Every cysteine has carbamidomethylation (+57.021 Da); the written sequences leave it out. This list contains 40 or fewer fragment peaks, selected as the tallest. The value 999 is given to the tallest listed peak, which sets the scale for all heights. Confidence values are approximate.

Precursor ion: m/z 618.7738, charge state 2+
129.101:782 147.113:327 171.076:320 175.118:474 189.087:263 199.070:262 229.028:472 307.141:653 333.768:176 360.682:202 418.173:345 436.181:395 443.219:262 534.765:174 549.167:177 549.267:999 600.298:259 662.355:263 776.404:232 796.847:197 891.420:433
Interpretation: ESEDNILECK [99%]
Mods: only the fixed ones; Chemical formula: C49H81N13O22S; Precursor mass error: -0.8 ppm; Explained intensity: 65%; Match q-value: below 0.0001; Protein: BTB/POZ domain-containing protein 8 (BTBD8, Q5XKL5)
Annotation: 147.113 y1, 307.141 y2, 436.181 y3, 549.267 y4, 662.355 y5, 776.404 y6, 891.420 y7, 129.101 y1-H2O, 418.173 y3-H2O, 199.070 b2-H2O, 189.087 a2

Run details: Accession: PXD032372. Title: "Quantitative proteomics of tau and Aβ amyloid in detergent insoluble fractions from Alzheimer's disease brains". The sample was sourced from Homo sapiens. Sample conditions: material: frontal cortex; clinical group: Alzheimer's disease. Proteolysis was carried out with trypsin. Fragment spectra were generated by HCD and measured on Orbitrap Eclipse.